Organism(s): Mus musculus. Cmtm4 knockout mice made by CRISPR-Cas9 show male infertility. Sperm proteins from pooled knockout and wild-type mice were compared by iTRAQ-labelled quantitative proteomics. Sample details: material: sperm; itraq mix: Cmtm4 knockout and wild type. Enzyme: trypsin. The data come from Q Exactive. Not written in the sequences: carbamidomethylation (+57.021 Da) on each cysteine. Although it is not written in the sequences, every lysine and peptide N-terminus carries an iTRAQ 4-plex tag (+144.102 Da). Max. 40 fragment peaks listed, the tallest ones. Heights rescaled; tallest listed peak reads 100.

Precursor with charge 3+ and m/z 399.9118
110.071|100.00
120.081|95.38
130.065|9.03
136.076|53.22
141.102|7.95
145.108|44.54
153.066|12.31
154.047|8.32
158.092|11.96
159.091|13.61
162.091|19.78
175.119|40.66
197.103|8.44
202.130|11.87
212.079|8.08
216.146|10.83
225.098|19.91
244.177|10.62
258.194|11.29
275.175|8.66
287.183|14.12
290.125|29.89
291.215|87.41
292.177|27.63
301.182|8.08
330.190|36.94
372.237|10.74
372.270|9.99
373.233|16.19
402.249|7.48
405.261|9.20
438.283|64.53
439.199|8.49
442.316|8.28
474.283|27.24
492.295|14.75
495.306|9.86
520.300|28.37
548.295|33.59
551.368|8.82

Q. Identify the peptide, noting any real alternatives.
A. GQAFVIFK (98%)

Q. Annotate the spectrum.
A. 120.081 imm F; 145.108 intact tag; 202.130 b1; 291.215 y1; 330.190 b2; 373.233 a3; 438.283 y2; 520.300 a4; 548.295 b4; 551.368 y3

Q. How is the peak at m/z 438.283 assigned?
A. The ion y2 accounts for m/z 438.283: the last 2 residues (FK), charge 1+.